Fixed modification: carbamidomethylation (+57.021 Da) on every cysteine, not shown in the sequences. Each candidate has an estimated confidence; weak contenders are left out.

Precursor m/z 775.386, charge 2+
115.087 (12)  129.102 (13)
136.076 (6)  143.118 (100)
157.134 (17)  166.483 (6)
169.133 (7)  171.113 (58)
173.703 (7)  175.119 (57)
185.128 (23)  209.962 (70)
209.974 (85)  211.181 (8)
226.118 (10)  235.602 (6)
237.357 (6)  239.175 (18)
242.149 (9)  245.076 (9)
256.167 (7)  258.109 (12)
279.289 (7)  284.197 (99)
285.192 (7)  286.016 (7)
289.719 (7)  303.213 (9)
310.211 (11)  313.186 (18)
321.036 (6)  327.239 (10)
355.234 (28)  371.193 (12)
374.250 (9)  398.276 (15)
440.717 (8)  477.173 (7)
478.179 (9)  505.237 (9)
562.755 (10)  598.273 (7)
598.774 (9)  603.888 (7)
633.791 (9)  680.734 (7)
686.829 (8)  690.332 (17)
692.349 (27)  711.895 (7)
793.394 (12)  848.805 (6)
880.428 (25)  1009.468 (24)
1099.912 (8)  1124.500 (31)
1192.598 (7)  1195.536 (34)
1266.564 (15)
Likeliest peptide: GILAADESTGTCAKR (0.99)
Modifications: only the fixed ones; Elemental formula: C62H108N20O24S; Calculated mass: 1548.7566 Da; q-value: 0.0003; Species: Macrostomum lignano; Stretches of unproven order: G1-I2, G10-C12
Annotation: y1 = 175.12 | y2 = 303.21 | y3 = 374.25 | y6 = 692.35 | y7 = 793.39 | y8 = 880.43 | y8^2 = 440.72 | y9 = 1009.47 | y9^2 = 505.24 | y10 = 1124.50 | y10^2 = 562.76 | y11 = 1195.54 | y11^2 = 598.27 | y12 = 1266.56 | y12^2 = 633.79 | y13^2 = 690.33 | b2 = 171.11 | b3 = 284.20 | b4 = 355.23 | a2 = 143.12 | a4 = 327.24 | internal LA-CO = 157.13 | internal LA = 185.13 | internal DE = 245.08 | internal LAA = 256.17 | internal AAD = 258.11 | internal LAAD = 371.19 | y11^2+i = 598.77

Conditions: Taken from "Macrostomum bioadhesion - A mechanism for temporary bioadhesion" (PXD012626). The sample material stems from Macrostomum lignano. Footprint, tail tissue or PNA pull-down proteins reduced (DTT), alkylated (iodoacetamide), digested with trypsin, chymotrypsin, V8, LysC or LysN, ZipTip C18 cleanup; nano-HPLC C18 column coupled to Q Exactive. Recorded for this sample: strain: DV1. The protease here was trypsin. Instrument: Q Exactive; fragmentation: HCD.